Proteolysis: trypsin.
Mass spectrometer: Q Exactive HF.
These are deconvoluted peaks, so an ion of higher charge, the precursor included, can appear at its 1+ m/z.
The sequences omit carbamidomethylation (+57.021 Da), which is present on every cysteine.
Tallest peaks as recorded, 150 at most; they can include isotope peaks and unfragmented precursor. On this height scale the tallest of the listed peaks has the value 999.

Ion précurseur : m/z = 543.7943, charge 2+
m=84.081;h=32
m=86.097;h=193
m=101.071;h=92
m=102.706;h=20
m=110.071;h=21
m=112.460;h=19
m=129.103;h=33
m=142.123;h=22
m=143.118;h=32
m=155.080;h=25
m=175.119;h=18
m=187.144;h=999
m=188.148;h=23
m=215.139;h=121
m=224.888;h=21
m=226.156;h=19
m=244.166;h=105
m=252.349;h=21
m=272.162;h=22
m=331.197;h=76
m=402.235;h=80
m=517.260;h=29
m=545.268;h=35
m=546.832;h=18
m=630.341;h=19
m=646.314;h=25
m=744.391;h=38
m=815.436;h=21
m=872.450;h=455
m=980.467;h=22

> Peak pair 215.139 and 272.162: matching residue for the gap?
The spacing comes out at 57.023. That corresponds to glycine (G), residue mass 57.021.

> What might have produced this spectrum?
TIGANLDASPK - 99%

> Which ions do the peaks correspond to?
244.166 -> y(2) | 331.197 -> y(3) | 402.235 -> y(4) | 517.260 -> y(5) | 630.341 -> y(6) | 744.391 -> y(7) | 815.436 -> y(8) | 872.450 -> y(9) | 215.139 -> b(2) | 272.162 -> b(3) | 129.103 -> y(1)-18 | 226.156 -> y(2)-18 | 187.144 -> a(2) | 84.081 -> imm K-17 | 86.097 -> imm L/I | 188.148 -> a(2) M+1

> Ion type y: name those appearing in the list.
y2, y3, y4, y5, y6, y7, y8 and y9.

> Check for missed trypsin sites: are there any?
No missed sites.

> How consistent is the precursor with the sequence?
m/z calculated: 543.7931. Resulting error: +2.2 ppm.

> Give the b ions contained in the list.
b2 and b3.